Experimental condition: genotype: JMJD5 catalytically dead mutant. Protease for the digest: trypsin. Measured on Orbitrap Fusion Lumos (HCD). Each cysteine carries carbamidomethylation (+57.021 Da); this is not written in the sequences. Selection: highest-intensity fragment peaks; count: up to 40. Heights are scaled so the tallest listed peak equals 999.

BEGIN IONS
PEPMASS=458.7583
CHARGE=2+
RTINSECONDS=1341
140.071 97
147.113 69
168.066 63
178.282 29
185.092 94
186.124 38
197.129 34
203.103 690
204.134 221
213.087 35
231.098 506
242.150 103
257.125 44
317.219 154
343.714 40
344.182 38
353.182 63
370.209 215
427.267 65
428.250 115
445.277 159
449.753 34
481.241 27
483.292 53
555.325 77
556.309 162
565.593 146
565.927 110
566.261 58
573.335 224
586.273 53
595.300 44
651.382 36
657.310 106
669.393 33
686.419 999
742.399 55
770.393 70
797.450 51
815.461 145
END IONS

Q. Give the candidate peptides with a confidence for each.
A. TELQQIGK
Chance of being right: 0.99

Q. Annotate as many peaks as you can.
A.
147.113	y1 +K
204.134	y2 +G
317.219	y3 +I
445.277	y4 +Q
573.335	y5 +Q
686.419	y6 +L
343.714	y6(2+)
815.461	y7 +E
231.098	b2 +TE
344.182	b3 +L
186.124	y2-H2O
427.267	y4-H2O
428.250	y4-NH3
556.309	y5-NH3
669.393	y6-NH3
797.450	y7-H2O
213.087	b2-H2O
203.103	a2
449.753	prec-H2O(2+)
242.150	int(LQ)
257.125	int(QQ)
370.209	int(LQQ)
483.292	int(LQQI)

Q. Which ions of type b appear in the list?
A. b2 and b3.

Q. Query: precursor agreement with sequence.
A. The deviation from the calculated m/z of 458.7585 is -0.5 ppm.

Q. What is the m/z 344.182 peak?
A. The ion observed at m/z 344.182 is b3. It represents the first 3 residues (TEL), charge 1+.

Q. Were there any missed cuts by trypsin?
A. No.